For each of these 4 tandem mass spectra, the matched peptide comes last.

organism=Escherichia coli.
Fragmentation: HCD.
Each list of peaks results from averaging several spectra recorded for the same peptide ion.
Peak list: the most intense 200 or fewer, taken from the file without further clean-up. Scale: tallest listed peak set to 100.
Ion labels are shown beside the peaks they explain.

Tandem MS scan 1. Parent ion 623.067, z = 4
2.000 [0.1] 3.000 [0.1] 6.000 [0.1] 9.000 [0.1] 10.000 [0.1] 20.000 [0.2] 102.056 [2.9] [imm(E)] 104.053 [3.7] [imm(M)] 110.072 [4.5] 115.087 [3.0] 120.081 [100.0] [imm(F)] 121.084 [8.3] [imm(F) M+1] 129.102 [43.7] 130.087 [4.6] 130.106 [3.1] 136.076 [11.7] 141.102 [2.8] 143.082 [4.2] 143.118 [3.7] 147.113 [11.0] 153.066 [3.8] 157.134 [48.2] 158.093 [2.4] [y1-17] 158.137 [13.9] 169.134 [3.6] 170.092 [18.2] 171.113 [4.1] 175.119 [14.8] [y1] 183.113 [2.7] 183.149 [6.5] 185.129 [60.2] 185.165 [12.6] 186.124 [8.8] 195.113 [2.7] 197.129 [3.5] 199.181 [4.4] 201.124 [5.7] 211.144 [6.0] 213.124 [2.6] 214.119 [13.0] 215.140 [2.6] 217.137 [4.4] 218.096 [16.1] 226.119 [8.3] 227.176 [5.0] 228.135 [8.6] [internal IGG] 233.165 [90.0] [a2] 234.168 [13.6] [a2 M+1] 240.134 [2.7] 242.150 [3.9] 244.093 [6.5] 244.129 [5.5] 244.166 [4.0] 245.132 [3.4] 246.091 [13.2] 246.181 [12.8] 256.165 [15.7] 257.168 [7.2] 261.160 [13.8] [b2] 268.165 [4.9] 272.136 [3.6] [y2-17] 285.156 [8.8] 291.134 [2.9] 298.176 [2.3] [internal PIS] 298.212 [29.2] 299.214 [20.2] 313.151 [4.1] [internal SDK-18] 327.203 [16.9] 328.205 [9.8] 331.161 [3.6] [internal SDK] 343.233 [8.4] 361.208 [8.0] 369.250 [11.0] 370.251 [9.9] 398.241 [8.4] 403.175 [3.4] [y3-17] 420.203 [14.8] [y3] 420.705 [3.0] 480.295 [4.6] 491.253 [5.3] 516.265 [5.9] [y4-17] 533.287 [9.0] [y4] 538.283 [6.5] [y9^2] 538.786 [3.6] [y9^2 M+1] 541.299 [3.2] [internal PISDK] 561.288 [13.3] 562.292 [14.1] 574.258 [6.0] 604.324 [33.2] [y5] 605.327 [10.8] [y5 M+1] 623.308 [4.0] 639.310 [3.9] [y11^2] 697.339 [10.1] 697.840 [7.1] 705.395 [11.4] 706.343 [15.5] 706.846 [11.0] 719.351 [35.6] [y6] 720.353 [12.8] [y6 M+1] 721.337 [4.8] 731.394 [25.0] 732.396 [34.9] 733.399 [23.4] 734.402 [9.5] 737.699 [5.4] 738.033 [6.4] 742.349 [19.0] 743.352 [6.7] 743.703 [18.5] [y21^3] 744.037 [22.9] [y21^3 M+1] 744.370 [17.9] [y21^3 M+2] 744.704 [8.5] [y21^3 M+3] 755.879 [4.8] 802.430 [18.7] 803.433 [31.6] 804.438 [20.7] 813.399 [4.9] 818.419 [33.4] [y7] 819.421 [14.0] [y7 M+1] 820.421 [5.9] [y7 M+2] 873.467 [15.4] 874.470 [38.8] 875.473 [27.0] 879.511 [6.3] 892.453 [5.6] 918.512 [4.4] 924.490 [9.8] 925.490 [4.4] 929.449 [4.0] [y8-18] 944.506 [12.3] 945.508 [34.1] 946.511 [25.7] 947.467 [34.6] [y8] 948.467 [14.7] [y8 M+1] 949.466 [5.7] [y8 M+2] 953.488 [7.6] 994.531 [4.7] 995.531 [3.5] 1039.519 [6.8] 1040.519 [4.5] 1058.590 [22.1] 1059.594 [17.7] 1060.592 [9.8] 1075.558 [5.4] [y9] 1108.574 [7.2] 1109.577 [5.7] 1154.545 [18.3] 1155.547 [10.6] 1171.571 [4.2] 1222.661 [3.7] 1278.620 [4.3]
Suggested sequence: FIGGTSDRPAPISDKEVDAIMNR
Reliability: 0.99
Modified residues: none

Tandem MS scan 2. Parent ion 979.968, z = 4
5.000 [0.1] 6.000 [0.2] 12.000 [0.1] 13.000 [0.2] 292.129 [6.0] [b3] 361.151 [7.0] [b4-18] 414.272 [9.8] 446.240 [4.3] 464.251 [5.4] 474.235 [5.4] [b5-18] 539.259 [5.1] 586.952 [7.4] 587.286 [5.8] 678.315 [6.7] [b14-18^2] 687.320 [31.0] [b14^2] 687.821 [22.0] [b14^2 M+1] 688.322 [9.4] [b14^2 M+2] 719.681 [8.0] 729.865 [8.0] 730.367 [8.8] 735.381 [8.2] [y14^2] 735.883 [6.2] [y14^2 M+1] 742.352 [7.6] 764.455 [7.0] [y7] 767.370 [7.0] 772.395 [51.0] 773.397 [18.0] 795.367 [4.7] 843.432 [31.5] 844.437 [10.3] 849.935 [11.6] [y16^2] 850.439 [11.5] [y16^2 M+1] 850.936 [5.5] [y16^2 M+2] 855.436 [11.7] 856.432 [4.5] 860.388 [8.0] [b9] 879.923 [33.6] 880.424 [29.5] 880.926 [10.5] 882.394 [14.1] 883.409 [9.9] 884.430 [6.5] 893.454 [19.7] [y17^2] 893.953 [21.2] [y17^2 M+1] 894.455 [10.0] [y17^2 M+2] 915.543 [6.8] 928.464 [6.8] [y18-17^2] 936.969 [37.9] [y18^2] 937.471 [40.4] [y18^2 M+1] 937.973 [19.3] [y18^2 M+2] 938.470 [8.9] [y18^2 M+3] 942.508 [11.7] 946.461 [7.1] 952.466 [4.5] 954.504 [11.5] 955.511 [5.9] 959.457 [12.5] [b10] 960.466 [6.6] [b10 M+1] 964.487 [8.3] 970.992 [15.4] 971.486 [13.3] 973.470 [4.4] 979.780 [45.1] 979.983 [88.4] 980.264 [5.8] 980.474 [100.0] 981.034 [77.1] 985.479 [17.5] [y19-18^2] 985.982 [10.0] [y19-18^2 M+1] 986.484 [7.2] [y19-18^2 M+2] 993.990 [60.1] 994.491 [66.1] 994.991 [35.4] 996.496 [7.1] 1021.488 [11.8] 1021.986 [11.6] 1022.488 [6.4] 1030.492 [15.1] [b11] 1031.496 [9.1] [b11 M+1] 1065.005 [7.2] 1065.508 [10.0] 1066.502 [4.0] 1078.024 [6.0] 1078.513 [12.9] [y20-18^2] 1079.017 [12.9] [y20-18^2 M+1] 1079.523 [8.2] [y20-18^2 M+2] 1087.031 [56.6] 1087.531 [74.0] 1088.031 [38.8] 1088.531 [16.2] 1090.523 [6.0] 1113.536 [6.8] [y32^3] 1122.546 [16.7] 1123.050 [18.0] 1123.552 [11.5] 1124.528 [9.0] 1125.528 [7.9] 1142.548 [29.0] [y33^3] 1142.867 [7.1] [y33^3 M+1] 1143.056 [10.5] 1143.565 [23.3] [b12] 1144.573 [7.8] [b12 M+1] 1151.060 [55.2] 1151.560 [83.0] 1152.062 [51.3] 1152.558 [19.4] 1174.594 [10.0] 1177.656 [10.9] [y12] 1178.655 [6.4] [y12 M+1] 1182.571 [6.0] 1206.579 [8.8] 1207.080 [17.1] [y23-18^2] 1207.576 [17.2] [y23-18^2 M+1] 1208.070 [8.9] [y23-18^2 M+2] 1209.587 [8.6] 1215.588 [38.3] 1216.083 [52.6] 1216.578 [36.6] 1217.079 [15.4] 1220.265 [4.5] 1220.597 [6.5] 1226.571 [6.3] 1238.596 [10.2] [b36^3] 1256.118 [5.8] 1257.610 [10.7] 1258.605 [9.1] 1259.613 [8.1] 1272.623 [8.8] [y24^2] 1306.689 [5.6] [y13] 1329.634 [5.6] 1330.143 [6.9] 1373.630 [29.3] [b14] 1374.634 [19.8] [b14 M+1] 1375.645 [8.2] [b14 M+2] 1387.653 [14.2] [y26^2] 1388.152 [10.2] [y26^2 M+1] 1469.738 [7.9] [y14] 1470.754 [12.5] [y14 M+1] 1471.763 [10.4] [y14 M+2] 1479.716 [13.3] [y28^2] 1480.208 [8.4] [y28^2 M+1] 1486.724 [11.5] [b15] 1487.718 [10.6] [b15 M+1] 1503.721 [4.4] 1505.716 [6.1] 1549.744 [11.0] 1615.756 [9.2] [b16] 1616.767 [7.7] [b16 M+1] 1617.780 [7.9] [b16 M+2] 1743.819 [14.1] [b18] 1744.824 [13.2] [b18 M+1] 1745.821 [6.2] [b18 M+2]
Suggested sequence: FGSSISGSHVAIDDIEGAWN[+0.9840]SSTQYEGGNKGHRPAVKG
Reliability: 0.99
Modified residues: deamidation on N20

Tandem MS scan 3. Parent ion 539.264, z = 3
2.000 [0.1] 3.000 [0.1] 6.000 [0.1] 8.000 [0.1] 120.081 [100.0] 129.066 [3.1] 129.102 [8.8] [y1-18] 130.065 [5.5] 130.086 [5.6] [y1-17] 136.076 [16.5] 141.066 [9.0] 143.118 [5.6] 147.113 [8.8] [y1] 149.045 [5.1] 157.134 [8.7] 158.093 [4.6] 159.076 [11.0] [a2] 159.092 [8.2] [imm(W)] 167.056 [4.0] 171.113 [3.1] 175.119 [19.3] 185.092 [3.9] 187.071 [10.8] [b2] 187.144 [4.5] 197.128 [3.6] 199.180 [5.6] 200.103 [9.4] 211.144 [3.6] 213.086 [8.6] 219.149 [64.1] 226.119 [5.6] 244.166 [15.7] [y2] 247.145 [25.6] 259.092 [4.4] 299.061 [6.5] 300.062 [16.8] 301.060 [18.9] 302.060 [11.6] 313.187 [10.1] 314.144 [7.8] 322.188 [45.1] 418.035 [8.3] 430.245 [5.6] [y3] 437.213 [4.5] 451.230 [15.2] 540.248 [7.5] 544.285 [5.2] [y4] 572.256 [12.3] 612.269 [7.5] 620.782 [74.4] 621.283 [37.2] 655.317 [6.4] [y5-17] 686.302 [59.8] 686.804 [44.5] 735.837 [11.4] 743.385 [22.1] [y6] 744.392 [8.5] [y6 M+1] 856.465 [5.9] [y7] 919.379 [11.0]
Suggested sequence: GEMEEALIAQNWPK
Reliability: 0.90
Modified residues: none

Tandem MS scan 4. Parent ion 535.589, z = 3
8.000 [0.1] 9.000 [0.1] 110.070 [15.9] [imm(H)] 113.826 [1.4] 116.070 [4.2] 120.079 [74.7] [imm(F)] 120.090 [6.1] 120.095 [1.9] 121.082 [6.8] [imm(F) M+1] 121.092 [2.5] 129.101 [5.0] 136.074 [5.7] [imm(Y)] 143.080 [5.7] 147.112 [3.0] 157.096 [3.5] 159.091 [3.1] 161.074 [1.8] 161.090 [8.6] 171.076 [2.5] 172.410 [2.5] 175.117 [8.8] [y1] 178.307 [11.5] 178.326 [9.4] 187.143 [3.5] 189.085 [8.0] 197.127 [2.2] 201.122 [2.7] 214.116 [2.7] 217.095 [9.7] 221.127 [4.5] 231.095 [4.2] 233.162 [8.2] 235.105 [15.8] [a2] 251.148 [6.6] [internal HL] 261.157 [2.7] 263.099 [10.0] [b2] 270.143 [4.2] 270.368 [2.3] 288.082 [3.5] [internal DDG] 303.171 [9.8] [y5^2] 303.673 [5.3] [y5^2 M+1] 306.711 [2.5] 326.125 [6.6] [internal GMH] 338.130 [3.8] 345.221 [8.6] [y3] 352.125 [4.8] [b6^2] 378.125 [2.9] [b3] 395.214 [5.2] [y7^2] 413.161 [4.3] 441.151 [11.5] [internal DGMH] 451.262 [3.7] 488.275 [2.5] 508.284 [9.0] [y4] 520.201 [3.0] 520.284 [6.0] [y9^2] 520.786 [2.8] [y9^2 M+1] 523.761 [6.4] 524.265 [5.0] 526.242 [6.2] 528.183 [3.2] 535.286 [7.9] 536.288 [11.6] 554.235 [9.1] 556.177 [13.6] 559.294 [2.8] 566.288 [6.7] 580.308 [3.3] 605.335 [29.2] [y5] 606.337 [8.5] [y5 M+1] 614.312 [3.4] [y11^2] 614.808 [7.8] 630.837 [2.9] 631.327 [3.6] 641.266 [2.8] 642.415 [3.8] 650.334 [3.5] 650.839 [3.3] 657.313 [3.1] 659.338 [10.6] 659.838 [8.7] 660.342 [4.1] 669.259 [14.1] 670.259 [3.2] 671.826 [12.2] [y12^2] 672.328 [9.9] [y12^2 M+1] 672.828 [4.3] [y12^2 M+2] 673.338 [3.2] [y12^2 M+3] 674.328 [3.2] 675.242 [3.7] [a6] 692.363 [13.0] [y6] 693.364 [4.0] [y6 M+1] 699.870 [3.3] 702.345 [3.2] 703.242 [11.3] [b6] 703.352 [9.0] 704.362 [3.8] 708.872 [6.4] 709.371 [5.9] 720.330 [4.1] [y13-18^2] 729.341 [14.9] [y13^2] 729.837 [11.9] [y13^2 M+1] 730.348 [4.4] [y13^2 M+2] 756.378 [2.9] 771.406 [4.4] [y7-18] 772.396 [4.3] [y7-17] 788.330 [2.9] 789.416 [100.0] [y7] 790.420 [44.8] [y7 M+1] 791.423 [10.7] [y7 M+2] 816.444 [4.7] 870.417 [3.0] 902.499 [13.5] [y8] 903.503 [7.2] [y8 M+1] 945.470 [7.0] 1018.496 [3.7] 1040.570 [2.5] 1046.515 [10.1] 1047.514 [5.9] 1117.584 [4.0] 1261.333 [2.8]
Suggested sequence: FDDGMHLPSPYGIR
Reliability: 0.99
Modified residues: none